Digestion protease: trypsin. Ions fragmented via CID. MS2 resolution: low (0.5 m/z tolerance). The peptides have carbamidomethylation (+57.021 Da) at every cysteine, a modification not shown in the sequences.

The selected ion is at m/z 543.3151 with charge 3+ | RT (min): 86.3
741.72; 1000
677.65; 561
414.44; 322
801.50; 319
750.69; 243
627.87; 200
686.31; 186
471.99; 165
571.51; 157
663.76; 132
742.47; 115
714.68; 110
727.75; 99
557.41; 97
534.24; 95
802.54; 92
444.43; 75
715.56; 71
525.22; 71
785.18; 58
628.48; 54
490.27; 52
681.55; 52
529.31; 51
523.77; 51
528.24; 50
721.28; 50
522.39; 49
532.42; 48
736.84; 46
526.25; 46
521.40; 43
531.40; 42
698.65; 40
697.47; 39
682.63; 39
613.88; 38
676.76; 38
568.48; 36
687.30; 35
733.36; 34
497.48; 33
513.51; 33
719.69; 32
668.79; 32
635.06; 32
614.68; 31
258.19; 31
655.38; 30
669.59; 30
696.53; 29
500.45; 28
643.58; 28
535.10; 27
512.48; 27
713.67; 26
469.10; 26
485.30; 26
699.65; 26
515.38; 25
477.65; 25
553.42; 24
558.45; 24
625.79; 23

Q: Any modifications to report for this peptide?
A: Nope.

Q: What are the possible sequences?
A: RGVMIEDIARIVQK, 99%

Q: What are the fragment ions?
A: y7^2+ = 414.44 | b4 = 444.43 | y8^2+ = 471.99 | b5 = 557.41 | b5 isotope = 558.45 | b10^2+ = 571.51 | b11^2+ = 627.87 | y5 = 643.58 | b12^2+ = 677.65 | b6 = 686.31 | b6 isotope = 687.30 | y6 = 714.68 | y13-18^2+ = 727.75 | b13^2+ = 741.72 | b7 = 801.50 | b7 isotope = 802.54

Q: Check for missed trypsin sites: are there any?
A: 2, C-terminal to R1 and R10.

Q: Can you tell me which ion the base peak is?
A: m/z 741.72: b13^2+, the first 13 residues (RGVMIEDIARIVQ), charge 2+.